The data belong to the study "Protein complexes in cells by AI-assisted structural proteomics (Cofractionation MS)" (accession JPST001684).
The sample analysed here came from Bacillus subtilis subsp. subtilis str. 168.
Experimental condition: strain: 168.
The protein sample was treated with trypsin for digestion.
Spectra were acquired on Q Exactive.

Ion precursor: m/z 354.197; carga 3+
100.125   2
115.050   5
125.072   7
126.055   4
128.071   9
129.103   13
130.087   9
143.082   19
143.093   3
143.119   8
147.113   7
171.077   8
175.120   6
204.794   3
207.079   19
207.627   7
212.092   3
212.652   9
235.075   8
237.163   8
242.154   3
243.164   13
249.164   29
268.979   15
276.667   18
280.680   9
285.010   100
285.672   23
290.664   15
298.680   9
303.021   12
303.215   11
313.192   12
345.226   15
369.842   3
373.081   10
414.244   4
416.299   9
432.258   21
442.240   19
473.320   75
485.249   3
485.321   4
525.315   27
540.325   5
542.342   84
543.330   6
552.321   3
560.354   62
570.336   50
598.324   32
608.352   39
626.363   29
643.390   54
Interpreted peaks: y1-H2O at 129.10; y1-NH3 at 130.09; y1 at 147.11; y4^2+ at 237.16; y5^2+ at 280.68; y2 at 303.22; int SLGR at 414.24; y4 at 473.32; y5-H2O at 542.34; y5-NH3 at 543.33; y5 at 560.35
Best hit: NVTWSLGRK
Estimated confidence: 80%
Other candidates: something unlisted (prob. 20%)